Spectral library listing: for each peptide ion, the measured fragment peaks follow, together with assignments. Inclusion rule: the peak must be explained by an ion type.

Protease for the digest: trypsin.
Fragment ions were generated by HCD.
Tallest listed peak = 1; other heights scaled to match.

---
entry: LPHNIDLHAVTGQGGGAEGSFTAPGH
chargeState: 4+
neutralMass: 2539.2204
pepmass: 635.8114
mz: [156.077,186.088,201.124,213.097,258.108,310.151,381.187,470.756,482.235,485.259,485.591,506.274,629.306,690.344,698.869,755.349,773.354,784.400,784.908,819.925,1110.612]
height: [0.355,0.042,0.099,0.106,0.049,1.000,0.202,0.041,0.180,0.034,0.037,0.094,0.109,0.061,0.045,0.047,0.166,0.173,0.184,0.050,0.049]
assignment: ["y_1","internal GQ","internal VT","y_2","internal GAE","y_3","y_4","b_8^2+","y_5","b_14^3+","b_14^3+ iso1","b_9^2+","y_6","b_6","b_13^2+","y_8-H2O","y_8","b_16^2+","b_16^2+ iso1","b_17^2+","b_10"]
Chance of being right: 99%

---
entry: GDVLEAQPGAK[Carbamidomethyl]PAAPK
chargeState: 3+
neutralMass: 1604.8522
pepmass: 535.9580
mz: [147.112,155.081,169.097,173.055,185.164,200.103,213.160,215.138,226.118,226.154,243.133,244.130,244.165,272.123,311.135,314.171,329.147,411.235,447.263,483.292,502.779,668.402,739.440,796.464,893.517]
height: [0.084,0.064,0.053,0.069,0.088,0.129,0.029,0.107,0.093,0.031,0.250,0.078,0.274,0.289,0.070,0.077,0.063,0.181,0.703,0.260,0.146,0.077,0.031,0.132,1.000]
assignment: ["y_1","internal PG","internal PA","b_2","internal VL-CO","internal AQ","internal VL","internal LE-CO","internal QP","y_2-H2O","internal LE","a_3","y_2","b_3","internal EAQ-H2O","internal LEA","internal EAQ","internal PGAK[Carbamidomethyl]","y_9^2+","y_5","y_10-NH3^2+","y_6","y_7","y_8","y_9"]
Chance of being right: 90%

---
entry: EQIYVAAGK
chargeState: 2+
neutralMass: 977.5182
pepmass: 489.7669
mz: [147.112,171.112,186.124,200.103,204.134,235.144,240.097,241.080,242.149,249.159,258.108,258.141,263.138,275.171,277.153,334.176,346.207,353.181,376.225,405.213,445.275,516.245,608.338,721.421,832.456]
height: [0.134,0.034,0.062,0.029,0.564,0.164,0.756,0.057,0.043,0.169,0.293,0.019,0.149,0.606,0.197,0.166,0.958,0.336,0.097,0.107,0.659,0.057,1.000,0.493,0.033]
assignment: ["y_1","internal VA","y_2-H2O","internal AAG","y_2","internal YV-CO","b_2-H2O","b_2-NH3","internal QI","internal IY-CO","b_2","y_3-NH3","internal YV","y_3","internal IY","internal YVA","y_4","b_3-H2O","internal IYV","internal QIY","y_5","b_4-H2O","y_6","y_7","y_8-NH3"]
Chance of being right: 99%